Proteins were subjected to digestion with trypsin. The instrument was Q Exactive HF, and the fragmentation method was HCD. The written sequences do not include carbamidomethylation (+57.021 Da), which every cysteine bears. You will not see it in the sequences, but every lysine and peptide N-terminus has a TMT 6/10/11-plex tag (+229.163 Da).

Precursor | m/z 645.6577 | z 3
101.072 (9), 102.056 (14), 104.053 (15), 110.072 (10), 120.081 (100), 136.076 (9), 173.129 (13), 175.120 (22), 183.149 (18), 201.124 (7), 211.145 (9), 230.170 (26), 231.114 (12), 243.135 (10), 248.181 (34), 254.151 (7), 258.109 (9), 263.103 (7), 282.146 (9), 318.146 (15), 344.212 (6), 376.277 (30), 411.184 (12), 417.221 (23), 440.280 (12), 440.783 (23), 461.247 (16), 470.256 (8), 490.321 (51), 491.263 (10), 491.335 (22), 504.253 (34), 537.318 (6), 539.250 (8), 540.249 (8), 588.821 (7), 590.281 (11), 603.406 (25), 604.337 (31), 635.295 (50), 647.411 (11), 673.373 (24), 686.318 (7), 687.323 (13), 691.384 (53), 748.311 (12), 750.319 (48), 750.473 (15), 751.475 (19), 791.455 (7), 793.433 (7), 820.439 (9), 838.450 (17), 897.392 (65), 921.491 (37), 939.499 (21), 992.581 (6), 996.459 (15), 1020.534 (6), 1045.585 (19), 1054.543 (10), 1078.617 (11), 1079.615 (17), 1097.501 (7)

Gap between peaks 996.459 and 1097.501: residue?
Delta = 101.042; match: threonine (T) (residue mass 101.048).

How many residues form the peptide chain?
16 residues.

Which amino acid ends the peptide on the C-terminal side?
R, that is, arginine.

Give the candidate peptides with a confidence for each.
SSSLSFTVFDMSGQGR - confident

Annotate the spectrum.
y1 at 175.120; y4 at 417.221; y5 at 504.253; y6 at 635.295; y6++ at 318.146; y7 at 750.319; y8 at 897.392; y9 at 996.459; y10 at 1097.501; b3 at 491.263; b5 at 691.384; b6 at 838.450; b7 at 939.499; y10-H2O++ at 540.249; b5-H2O at 673.373; b6-H2O at 820.439; b7-H2O at 921.491; int(SL-CO) at 173.129; int(SL) at 201.124; int(FD) at 263.103; Imm-Q at 101.072; Imm-M at 104.053; Imm-F at 120.081; cleaved tag at 230.170

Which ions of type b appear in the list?
b3, b5, b6 and b7.

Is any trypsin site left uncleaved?
No missed cleavages.

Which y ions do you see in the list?
y1, y4, y5, y6, y7, y8, y9 and y10.

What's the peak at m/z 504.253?
The ion observed at m/z 504.253 is y5. It represents the last 5 residues (SGQGR), charge 1+.